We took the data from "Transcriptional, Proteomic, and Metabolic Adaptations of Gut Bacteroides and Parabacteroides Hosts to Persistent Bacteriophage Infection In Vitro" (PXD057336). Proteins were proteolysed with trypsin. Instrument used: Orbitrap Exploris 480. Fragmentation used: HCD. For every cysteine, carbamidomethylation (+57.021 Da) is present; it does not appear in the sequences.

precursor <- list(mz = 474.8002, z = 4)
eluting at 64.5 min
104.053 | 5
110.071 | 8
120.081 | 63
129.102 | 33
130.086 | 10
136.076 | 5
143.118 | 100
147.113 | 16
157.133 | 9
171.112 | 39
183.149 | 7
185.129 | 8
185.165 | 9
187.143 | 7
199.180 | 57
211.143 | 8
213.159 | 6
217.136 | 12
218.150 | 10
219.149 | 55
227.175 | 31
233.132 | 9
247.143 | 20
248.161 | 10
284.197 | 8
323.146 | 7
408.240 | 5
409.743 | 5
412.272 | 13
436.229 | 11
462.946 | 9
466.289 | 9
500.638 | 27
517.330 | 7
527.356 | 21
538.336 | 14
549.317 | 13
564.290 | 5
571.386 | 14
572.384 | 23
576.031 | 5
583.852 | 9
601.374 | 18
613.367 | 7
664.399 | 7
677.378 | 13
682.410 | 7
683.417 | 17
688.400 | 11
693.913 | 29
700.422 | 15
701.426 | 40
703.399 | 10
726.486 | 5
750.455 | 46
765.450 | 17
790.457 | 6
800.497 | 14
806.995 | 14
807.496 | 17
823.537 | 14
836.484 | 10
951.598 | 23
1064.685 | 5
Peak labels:
imm H: 110.071
y1-H2O: 129.102
y1-NH3: 130.086
a2: 143.118
y1: 147.113
b2: 171.112
internal-PI-CO: 183.149
internal-VI-CO: 185.165
internal-IL-CO: 199.180
internal-PI: 211.143
internal-VI: 213.159
y2: 218.150
internal-IL: 227.175
b3: 284.197
internal-GQH: 323.146
b8-NH3^2: 408.240
y8^2: 412.272
internal-LGQH: 436.229
y14^3: 462.946
y15^3: 500.638
y5: 527.356
y16^3: 538.336
y17^3: 576.031
y12^2: 601.374
y14^2: 693.913
y7: 726.486
y15^2: 750.455
y16^2: 806.995
y16^2 isotope: 807.496
y8: 823.537
y10: 951.598
y11: 1064.685
Plausible peptides:
1) AVILLGQHIGAPAKPIVAK 0.50
2) AVILLGQHIGAPAKPLVAK 0.50
These differ only by I and L, which have the same mass.
Measured neutral mass: 1895.172 Da
Looks chimeric with: LATFGIVTK [z=2] - b2 185.129, y2 248.161, y5 517.330, y6 664.399, y7 765.450, y8 836.484